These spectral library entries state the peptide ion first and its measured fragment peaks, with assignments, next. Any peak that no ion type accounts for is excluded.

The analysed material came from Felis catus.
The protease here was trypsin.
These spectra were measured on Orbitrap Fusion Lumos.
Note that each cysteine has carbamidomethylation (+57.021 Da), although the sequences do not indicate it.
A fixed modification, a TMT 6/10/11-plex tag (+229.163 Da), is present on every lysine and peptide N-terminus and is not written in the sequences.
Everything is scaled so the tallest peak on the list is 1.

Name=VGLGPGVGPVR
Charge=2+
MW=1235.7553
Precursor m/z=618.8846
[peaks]
908.528=0.96 "y10"
866.528=0.42 "b8"
851.508=0.14 "y9"
809.506=0.40 "b7"
781.511=0.22 "a7"
738.423=0.32 "y8"
721.397=0.10 "y8-NH3"
710.438=0.30 "b6"
681.403=0.19 "y7"
609.878=0.17 "precursor-H2O²⁺"
556.364=0.25 "b4"
527.326=0.05 "y5"
499.344=0.30 "b3"
471.349=0.10 "a3"
428.260=0.07 "y4"
411.234=0.27 "y4-NH3"
386.259=0.27 "b2"
354.213=0.14 "y3-NH3"
329.238=0.41 "b1"
301.243=0.34 "a1"
254.148=0.05 "internal PGV"
230.169=1.00 "tag ion"
175.118=0.47 "y1"
158.092=0.09 "y1-NH3"
155.081=0.09 "internal GP"
112.086=0.05 "imm. R-NH3"
END
Estimated probability: 0.99

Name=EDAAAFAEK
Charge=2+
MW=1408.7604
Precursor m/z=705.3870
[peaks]
1051.552=0.22 "y8"
1034.494=0.26 "b8"
936.530=0.36 "y7"
905.452=0.27 "b7"
865.492=0.13 "y6"
834.416=0.37 "b6"
806.418=0.07 "a6"
794.457=0.29 "y5"
723.421=0.29 "y4"
696.382=0.17 "precursor-H2O²⁺"
687.348=0.55 "b5"
616.310=0.41 "b4"
588.315=0.09 "a4"
576.352=0.27 "y3"
545.274=0.30 "b3"
505.315=0.25 "y2"
487.308=0.06 "y2-H2O"
474.237=0.78 "b2"
376.274=0.47 "y1"
359.211=0.20 "b1"
331.217=0.14 "a1"
230.169=1.00 "tag ion"
120.080=0.06 "imm. F"
END
Estimated probability: 0.99